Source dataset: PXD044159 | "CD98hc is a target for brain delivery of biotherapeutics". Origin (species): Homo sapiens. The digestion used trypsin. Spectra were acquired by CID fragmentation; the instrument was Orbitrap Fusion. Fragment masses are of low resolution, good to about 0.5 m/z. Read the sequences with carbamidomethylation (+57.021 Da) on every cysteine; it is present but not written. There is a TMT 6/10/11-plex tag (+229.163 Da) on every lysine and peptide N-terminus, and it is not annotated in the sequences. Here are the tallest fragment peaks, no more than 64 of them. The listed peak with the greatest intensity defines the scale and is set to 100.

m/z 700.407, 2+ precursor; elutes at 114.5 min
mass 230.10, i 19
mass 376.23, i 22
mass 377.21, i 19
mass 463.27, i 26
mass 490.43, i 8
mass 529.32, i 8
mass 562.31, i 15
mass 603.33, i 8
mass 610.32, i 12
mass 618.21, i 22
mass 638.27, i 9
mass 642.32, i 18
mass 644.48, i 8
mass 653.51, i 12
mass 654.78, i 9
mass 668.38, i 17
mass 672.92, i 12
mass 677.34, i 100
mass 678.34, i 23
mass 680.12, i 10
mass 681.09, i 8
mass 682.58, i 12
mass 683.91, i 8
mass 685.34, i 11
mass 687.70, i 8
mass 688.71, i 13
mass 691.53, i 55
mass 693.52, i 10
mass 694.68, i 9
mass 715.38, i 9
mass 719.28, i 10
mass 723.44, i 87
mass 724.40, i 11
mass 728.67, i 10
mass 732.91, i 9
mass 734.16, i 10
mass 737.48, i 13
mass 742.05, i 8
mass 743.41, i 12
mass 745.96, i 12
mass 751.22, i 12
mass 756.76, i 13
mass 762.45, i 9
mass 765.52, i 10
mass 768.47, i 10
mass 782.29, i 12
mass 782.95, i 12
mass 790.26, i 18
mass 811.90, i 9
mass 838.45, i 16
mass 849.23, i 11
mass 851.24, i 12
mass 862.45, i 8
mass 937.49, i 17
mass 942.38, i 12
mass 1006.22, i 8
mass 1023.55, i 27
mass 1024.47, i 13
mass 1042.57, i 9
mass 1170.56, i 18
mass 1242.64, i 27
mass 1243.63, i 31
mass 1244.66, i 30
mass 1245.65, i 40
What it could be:
- FGQDLFSK: 90%
Chemical formula: C60[13C]8H104N12[15N]2O17; Monoisotopic mass: 1398.7913 Da; Explained intensity: 40%; Protein: Phosphatidylserine synthase 1 (PTDSS1, P48651); Position in protein: 371-378
Ion assignments:
376.23: y1
377.21: b1
463.27: y2
562.31: b3
610.32: y3
677.34: b4
678.34: b4+i
691.53: precursor-H2O^2
723.44: y4
724.40: y4+i
762.45: a5
838.45: y5
937.49: b6
1023.55: y7